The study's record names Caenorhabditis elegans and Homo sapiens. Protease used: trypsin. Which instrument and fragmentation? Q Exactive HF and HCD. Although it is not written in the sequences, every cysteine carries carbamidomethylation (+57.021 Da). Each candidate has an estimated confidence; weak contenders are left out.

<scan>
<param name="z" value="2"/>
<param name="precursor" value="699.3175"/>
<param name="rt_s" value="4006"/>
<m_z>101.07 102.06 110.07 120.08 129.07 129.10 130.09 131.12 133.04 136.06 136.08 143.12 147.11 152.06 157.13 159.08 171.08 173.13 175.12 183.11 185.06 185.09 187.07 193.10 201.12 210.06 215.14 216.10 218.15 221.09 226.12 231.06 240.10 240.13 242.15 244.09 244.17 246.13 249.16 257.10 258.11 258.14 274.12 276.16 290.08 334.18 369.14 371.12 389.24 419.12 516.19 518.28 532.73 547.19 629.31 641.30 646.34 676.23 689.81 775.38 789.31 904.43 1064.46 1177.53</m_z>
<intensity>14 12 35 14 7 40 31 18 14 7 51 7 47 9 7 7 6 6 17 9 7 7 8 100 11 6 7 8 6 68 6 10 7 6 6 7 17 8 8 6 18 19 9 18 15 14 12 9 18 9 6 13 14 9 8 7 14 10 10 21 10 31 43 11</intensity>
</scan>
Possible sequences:
* GYLCEEQEIEK | confident, 99%
Mods: only the fixed ones
Formula: C59H92N14O23S
Precursor mass error: +1.7 ppm
Backbone bonds with an ion: 9 of 10
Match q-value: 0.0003
Neutral mass: 1396.620 Da
Order not fixed by the main ion series: G1-Y2
What each peak is: 147.11 [y1] | 276.16 [y2] | 389.24 [y3] | 518.28 [y4] | 646.34 [y5] | 775.38 [y6] | 904.43 [y7] | 1064.46 [y8] | 532.73 [y8(2+)] | 1177.53 [y9] | 221.09 [b2] | 334.18 [b3] | 129.10 [y1-H2O] | 130.09 [y1-NH3] | 629.31 [y5-NH3] | 193.10 [a2] | 240.10 [EQ-H2O internal] | 246.13 [LC-CO internal] | 258.11 [EQ internal] | 274.12 [LC internal] | 290.08 [CE internal] | 419.12 [CEE internal] | 547.19 [CEEQ internal] | 101.07 [imm(Q)] | 102.06 [imm(E)] | 133.04 [imm(C(cam))] | 136.08 [imm(Y)]